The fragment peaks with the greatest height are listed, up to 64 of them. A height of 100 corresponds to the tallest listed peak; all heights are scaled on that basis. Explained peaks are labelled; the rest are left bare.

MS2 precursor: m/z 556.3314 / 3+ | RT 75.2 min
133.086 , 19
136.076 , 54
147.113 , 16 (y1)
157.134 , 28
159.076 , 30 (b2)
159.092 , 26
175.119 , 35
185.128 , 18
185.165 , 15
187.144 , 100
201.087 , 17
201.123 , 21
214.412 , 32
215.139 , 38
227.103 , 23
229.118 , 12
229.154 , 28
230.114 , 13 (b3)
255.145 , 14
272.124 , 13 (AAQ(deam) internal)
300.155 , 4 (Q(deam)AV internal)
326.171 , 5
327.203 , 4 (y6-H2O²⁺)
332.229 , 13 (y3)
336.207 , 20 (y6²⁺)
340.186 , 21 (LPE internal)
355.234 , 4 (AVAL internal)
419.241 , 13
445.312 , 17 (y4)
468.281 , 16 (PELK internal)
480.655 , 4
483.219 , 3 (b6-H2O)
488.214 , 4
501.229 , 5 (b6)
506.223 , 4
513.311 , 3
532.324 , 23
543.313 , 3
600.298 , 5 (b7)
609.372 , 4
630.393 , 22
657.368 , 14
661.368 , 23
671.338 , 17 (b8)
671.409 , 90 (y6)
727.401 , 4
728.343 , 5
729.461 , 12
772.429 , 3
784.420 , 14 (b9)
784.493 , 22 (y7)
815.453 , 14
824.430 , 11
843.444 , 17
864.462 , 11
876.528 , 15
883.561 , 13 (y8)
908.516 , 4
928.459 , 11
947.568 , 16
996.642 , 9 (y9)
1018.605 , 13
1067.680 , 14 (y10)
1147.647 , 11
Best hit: TGAAQ(deam)AVALVLPELKGK (toss-up); or TGAAQ(deam)AVALVIPELKGK (toss-up)
Neutral mass: 1665.972 Da

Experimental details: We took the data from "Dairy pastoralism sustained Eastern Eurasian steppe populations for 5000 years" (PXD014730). Ancient dental calculus from individuals at archaeological sites in the Eastern Eurasian steppe was analysed by shotgun proteomics to detect dietary milk proteins. The aim was to date the onset of ruminant and horse dairying across about 5000 years. The sample: organism: Homo sapiens (ancient); material: dental calculus; extract: demineralized, SP3 protein extraction. Protein digestion was performed with trypsin. Acquired on Q Exactive.